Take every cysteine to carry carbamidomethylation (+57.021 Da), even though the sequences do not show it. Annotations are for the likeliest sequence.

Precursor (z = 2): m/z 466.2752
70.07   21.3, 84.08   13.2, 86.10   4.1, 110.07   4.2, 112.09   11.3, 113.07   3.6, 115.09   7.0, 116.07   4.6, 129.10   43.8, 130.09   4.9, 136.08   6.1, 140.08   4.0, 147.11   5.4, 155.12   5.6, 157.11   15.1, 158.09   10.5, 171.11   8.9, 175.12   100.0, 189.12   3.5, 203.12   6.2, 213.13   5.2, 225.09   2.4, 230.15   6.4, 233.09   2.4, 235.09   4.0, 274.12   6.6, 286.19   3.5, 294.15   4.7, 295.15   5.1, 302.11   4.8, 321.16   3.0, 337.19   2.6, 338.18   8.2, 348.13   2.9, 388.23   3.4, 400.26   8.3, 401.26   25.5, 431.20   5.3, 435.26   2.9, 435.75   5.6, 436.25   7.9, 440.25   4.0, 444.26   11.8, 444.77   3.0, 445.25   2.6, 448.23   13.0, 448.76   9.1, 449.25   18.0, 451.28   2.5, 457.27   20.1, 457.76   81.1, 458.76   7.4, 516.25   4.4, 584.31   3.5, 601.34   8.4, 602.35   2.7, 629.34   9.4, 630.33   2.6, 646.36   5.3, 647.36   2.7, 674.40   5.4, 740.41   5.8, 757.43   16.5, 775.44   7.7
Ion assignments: {"175.12": "y1", "674.40": "y7", "775.44": "y8", "388.23": "y8^2+", "516.25": "b6", "629.34": "b7", "757.43": "b8", "157.11": "y1-H2O", "158.09": "y1-NH3", "740.41": "b8-NH3", "601.34": "a7", "457.27": "prec-H2O^2+", "457.76": "prec-NH3^2+", "171.11": "internal GL", "84.08": "imm(K-NH3)", "86.10": "imm(L/I)", "112.09": "imm(R-NH3)"}
Suggested sequence: RTGSGGLKR [98%]
Modifications: none | Molecular formula: C37H70N16O12 | Monoisotopic mass: 930.5359 Da | Cleavages seen: 5 of 8 | Protein match: Large ribosomal subunit protein bL35 (rpmI, P66278) | Protein positions: 16-24 | Species: Streptococcus pneumoniae | Precursor neutral mass: 930.536 Da | Residues the ladder does not order: G3-G6

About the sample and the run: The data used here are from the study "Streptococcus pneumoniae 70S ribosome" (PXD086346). The sample under study is from Streptococcus pneumoniae TIGR4. Experimental condition: strain: TIGR4; material: purified 70S ribosome; extract: in-gel trypsin digest, three gel slices. The digesting enzyme was trypsin. Recorded on Q Exactive HF.